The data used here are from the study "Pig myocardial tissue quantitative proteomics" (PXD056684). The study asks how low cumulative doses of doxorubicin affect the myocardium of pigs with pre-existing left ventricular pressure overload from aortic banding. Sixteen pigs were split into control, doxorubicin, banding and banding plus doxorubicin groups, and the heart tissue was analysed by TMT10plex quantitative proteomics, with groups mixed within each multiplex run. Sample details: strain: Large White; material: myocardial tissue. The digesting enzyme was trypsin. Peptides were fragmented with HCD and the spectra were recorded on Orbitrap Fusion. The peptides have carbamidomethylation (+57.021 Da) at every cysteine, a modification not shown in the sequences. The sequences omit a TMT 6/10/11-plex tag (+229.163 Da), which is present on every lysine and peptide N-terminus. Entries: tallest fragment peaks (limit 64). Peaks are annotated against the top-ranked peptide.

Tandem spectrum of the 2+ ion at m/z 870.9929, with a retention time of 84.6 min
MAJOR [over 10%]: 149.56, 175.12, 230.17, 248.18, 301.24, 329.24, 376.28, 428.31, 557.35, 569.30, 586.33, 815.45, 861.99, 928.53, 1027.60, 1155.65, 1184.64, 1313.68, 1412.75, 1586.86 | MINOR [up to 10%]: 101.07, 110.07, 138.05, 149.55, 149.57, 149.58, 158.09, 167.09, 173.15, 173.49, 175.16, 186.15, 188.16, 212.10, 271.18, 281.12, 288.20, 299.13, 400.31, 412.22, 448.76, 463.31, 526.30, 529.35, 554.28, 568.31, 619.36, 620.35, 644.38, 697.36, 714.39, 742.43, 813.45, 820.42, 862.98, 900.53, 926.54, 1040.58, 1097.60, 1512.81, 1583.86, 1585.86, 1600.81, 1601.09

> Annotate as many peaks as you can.
175.12 → y(1)
288.20 → y(2)
586.33 → y(6)
714.39 → y(7)
813.45 → y(8)
926.54 → y(9)
1040.58 → y(11)
1097.60 → y(12)
1184.64 → y(13)
1313.68 → y(14)
1412.75 → y(15)
329.24 → b(1)
428.31 → b(2)
557.35 → b(3)
644.38 → b(4)
815.45 → b(7)
928.53 → b(8)
1027.60 → b(9)
1155.65 → b(10)
158.09 → y(1)-NH3
271.18 → y(2)-NH3
569.30 → y(6)-NH3
697.36 → y(7)-NH3
301.24 → a(1)
400.31 → a(2)
529.35 → a(3)
900.53 → a(8)
861.99 → parent-H2O 2+
212.10 → internal PGG
299.13 → internal PGGS
412.22 → internal PGGSL
101.07 → imm(Q)
230.17 → tag ion

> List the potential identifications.
VVESGGGLVQPGGSLR (0.99)

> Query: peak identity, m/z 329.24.
At m/z 329.24 the ion is b(1), which denotes the first residue (V), charge 1+.

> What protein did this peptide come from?
IgG heavy chain (IGHG, L8AXK8), residues 23 to 38.

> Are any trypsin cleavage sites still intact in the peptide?
Zero.